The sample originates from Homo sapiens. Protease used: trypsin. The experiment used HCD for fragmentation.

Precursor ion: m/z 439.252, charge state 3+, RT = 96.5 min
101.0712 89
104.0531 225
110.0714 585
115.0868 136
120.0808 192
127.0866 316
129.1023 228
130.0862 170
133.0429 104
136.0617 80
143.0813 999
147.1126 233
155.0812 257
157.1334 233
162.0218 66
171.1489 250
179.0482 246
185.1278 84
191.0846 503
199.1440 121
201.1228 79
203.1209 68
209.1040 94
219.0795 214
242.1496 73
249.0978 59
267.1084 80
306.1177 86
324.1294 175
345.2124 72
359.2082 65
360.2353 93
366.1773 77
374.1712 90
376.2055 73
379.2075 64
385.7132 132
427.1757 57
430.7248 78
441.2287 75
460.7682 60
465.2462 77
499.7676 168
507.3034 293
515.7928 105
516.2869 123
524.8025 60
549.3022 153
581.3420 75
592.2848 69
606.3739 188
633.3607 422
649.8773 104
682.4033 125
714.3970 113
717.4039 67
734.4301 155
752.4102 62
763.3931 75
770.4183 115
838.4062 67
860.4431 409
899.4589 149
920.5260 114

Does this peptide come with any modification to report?
No, none.

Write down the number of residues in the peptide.
Length: 12 residues.

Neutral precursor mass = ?
1314.734 Da; that is (m/z − 1.00728) times 3.

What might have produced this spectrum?
GPLQSVQVFGRK, confident, 99%

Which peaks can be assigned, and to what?
* 127.0866 = a2
* 507.3034 = y4
* 155.0812 = b2
* 147.1126 = y1
* 129.1023 = y1-H2O
* 120.0808 = imm F
* 606.3739 = y5
* 130.0862 = y1-NH3
* 734.4301 = y6
* 516.2869 = y9-NH3++
* 920.5260 = y8
* 515.7928 = y9-H2O++
* 360.2353 = y3
* 101.0712 = imm Q
* 465.2462 = b5-H2O
* 581.3420 = y10++
* 717.4039 = y6-NH3
* 359.2082 = y6-NH3++
* 460.7682 = y8++
* 524.8025 = y9++